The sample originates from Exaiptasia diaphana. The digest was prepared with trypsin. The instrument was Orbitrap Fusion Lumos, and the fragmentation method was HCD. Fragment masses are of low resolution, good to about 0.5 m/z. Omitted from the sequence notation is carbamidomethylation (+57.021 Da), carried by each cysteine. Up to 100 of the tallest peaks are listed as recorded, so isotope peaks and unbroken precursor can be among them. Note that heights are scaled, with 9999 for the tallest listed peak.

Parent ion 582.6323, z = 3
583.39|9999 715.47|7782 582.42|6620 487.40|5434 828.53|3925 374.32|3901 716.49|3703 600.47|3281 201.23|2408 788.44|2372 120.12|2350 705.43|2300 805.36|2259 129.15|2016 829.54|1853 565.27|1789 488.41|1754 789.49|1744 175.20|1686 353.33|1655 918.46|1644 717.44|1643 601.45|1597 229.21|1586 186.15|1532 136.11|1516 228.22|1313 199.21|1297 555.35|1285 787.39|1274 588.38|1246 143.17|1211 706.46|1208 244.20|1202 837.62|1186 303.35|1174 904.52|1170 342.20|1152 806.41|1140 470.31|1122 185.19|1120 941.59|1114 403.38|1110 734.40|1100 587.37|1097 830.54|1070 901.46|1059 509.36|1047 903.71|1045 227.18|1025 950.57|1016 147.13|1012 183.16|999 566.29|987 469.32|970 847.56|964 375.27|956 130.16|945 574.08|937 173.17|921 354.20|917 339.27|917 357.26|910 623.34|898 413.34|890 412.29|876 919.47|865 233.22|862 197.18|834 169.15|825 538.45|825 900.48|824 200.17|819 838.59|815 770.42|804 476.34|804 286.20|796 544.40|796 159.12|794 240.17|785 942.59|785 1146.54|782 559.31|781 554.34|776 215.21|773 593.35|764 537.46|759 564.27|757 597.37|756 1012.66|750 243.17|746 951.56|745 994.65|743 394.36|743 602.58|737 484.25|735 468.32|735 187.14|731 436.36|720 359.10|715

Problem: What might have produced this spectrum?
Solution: GM(ox)GTNEQALIDIIAQR
Certainty: very strong, 99%
Alternative assignments: none in contention

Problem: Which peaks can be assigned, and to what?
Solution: 175.20 y1; 244.20 y4++ or b3-H2O; 286.20 y2-NH3; 303.35 y2; 357.26 y3-NH3; 374.32 y3; 375.27 y3 13C; 403.38 b8++; 469.32 y4-H2O; 470.31 y4-NH3; 487.40 y4; 488.41 y4 13C; 574.08 b11++; 600.47 y5; 601.45 y5 13C; 715.47 y6; 716.49 y6 13C; 734.40 b7; 787.39 b8-H2O; 805.36 b8; 806.41 b8 13C; 828.53 y7; 829.54 y7 13C; 900.48 b9-H2O; 918.46 b9; 919.47 b9 13C; 941.59 y8; 942.59 y8 13C; 1012.66 y9; 1146.54 b11

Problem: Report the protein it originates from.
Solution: Annexin (A0A913XIL6), residues 247 to 262.